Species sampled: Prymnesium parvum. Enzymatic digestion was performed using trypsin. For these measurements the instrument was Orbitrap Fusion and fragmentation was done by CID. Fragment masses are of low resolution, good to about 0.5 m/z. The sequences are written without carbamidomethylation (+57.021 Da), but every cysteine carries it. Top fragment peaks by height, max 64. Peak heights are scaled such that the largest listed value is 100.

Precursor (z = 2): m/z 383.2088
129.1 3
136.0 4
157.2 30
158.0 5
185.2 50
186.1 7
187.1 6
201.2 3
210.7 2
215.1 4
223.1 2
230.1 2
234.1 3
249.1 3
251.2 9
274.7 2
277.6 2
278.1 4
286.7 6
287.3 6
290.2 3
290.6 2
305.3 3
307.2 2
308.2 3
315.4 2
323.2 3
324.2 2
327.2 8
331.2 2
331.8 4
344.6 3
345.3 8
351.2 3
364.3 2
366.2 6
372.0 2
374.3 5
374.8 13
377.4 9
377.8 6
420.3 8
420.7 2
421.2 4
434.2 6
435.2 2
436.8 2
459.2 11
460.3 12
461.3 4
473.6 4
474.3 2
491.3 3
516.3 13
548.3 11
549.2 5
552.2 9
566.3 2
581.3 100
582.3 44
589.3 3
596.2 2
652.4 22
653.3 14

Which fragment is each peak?
305.3 y3 +TGK | 434.2 y4 +E | 581.3 y5 +F | 652.4 y6 +A | 185.2 b2 +IA | 157.2 a2 | 435.2 y4 isotope | 582.3 y5 isotope

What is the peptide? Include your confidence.
- IAFETGK (good)

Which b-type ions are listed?
b2.